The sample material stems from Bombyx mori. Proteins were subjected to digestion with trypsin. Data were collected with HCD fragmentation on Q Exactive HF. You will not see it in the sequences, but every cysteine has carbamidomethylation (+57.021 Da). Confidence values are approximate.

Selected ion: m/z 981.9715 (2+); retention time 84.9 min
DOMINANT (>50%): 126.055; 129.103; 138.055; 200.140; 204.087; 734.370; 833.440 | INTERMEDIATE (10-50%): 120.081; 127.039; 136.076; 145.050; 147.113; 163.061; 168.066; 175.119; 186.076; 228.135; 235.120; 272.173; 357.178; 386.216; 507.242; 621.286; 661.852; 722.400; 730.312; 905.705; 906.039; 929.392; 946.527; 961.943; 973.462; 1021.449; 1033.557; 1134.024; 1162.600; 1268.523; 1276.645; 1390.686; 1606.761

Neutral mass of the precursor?
1961.928 Da, i.e. (m/z − 1.00728) × 2.

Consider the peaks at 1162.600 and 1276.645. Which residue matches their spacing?
The spacing comes out at 114.045. That corresponds to asparagine (N), residue mass 114.043.

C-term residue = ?
Lysine, symbol K.

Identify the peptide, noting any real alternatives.
NIESENNESIVLNSSGEK (near certain, 99%)

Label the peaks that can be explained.
147.113 (y1), 507.242 (y5), 621.286 (y6), 734.370 (y7), 833.440 (y8), 946.527 (y9), 1033.557 (y10), 1162.600 (y11), 1276.645 (y12), 1390.686 (y13), 1606.761 (y15), 228.135 (b2), 357.178 (b3), 129.103 (y1-H2O), 200.140 (a2), 973.462 (p-NH3 2+)